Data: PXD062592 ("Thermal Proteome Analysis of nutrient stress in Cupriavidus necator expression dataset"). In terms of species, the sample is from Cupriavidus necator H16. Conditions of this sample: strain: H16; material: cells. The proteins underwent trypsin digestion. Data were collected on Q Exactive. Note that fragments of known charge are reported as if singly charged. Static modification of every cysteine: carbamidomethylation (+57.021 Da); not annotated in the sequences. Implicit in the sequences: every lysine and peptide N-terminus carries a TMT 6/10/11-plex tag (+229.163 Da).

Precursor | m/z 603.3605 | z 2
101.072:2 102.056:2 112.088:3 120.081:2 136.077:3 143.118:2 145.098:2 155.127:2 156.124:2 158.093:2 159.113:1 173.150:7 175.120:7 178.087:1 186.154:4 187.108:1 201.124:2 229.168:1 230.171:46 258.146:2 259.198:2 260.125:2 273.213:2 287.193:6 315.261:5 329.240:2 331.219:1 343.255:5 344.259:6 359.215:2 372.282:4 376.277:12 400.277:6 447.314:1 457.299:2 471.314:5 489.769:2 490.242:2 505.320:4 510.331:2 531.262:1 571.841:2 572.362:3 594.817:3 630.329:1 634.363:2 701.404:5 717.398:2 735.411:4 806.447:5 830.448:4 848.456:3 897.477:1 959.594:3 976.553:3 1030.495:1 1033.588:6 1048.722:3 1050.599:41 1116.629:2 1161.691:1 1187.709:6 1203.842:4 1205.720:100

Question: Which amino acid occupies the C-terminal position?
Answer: That is lysine (K).

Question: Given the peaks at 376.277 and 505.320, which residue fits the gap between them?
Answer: Gap 129.043: glutamate (E), residue mass 129.043.

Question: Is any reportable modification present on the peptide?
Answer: No, nothing to report.

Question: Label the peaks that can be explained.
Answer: 376.277 = y1 +K, 505.320 = y2 +E, 634.363 = y3 +E, 735.411 = y4 +T, 806.447 = y5 +A, 287.193 = b1 +G, 400.277 = b2 +I, 471.314 = b3 +A, 572.362 = b4 +T, 701.404 = b5 +E, 830.448 = b6 +E, 717.398 = y4-H2O, 259.198 = a1, 372.282 = a2, 1205.720 = precursor, 102.056 = imm. E, 230.171 = intact tag

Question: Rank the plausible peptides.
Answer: GIATEEK - secure, 99%